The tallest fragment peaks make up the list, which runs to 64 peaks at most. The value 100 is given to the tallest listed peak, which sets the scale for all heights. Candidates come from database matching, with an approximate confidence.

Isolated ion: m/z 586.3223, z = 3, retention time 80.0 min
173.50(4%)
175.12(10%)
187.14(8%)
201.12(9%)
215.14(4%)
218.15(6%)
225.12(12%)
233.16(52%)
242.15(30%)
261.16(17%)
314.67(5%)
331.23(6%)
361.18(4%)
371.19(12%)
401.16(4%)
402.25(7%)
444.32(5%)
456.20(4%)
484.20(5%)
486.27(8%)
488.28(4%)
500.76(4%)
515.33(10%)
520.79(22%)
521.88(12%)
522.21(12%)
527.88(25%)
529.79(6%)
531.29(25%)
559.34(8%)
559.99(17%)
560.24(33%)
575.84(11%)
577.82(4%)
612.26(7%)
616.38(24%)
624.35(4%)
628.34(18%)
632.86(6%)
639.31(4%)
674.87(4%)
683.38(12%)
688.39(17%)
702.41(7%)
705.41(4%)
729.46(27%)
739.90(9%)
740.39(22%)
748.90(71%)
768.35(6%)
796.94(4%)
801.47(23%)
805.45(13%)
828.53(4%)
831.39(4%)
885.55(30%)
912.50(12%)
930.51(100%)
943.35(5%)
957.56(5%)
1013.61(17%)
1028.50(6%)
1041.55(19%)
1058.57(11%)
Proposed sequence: FLMTNHQGVLTLNIR
Reliability: very strong
Molecular formula: C78H129N23O21S
Mass error: -0.2 ppm
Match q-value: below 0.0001
Neutral mass: 1755.945 Da
Stretches of unproven order: N13-I14
Fragment matches: 175.12: y1; 233.16: a2; 261.16: b2; 402.25: y3; 484.20: int. MTNH; 515.33: y4; 575.84: y10^2; 616.38: y5; 624.35: y11-17^2; 632.86: y11^2; 674.87: y12-17^2; 683.38: y12^2; 729.46: y6; 739.90: y13-18^2; 740.39: y13-17^2; 748.90: y13^2; 796.94: y14-17^2; 805.45: y14^2; 828.53: y7; 885.55: y8; 1013.61: y9; 1028.50: b9

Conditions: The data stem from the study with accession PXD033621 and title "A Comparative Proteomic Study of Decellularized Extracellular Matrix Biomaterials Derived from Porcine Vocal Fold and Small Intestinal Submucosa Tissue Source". Sample species: Sus scrofa. Conditions of this sample: material: vocal fold; treatment: native (not decellularized). Proteins were proteolysed with trypsin. Acquisition instrument: Orbitrap Fusion.